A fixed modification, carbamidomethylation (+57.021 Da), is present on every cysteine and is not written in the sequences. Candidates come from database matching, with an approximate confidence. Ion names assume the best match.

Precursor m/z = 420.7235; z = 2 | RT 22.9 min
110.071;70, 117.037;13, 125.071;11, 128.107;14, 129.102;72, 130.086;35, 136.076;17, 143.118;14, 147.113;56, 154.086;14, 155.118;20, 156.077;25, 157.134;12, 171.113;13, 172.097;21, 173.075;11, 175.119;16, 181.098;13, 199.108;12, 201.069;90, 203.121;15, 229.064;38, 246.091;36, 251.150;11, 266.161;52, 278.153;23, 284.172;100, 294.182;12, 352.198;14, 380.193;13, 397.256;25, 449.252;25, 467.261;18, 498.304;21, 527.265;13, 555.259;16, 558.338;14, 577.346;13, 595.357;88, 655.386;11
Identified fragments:
Imm-H 110.071
y1-H2O+ 129.102
y1-NH3+ 130.086
y1+ 147.113
PT-CO internal 171.113
PT-H2O internal 181.098
PT internal 199.108
b2-NH3+ 229.064
b2+ 246.091
IH internal 251.150
y2-H2O+ 266.161
y2+ 284.172
TIH internal 352.198
y3+ 397.256
PTIH internal 449.252
y4+ 498.304
y5-H2O+ 577.346
y5+ 595.357
First choice: MNPTIHK
Match confidence: 99%
Formula: C36H61N11O10S
Monoisotopic mass: 839.4324 Da
Error: +0.1 ppm
Bond coverage: 5 of 6
Organism: Homo sapiens
Neutral mass: 839.432 Da
Order taken from the database: M1-N2

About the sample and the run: Species: Homo sapiens. Sample conditions: clinical group: histologically normal; time: adult; material: liver; extract: basic reversed-phase peptide fractionation; method: basic reversed-phase fractionation, LTQ Orbitrap Elite; fraction: 15. Digestion enzyme: trypsin. Fragmentation was done with HCD.